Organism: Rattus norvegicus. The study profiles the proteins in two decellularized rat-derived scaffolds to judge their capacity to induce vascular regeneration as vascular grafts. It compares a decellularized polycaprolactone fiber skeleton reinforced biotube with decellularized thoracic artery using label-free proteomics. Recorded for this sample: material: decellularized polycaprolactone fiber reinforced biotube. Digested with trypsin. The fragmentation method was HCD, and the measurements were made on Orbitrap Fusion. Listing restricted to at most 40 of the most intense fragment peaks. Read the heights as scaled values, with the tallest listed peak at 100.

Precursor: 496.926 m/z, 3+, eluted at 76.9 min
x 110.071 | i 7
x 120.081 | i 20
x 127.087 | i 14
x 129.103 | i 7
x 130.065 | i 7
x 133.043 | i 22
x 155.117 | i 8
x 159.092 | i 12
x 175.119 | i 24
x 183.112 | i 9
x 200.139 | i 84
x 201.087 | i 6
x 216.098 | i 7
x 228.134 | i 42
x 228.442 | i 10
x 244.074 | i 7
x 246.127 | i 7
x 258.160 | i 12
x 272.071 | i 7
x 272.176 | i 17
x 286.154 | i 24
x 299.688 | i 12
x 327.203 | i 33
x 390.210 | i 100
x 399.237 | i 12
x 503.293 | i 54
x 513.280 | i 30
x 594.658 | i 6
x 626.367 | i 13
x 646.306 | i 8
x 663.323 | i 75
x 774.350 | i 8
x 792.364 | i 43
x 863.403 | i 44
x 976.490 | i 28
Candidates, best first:
* NIVWIAEC[Carbamidomethyl]ISQR (99%)
Mods: carbamidomethylation on C8; Chemical formula: C65H105N19O19S; Intensity explained: 81%; Bonds covered: 9 of 11; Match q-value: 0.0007; Protein: V-type proton ATPase subunit d 2 (Atp6v0d2, Q5FVL0); Position in protein: 327-338; Residues whose order the peaks leave open: N1-I2, S10-Q11
Labelled peaks:
  390.210 y3
  200.139 a2
  663.323 y5
  503.293 y4
  863.403 y7
  792.364 y6
  228.134 b2
  327.203 b3
  513.280 b4
  976.490 y8
  286.154 y2-NH3
  175.119 y1
  133.043 imm. C(cam)
  626.367 b5
  399.237 int IVW
  159.092 imm. W
  774.350 y6-H2O
  216.098 int SQ
  201.087 int AE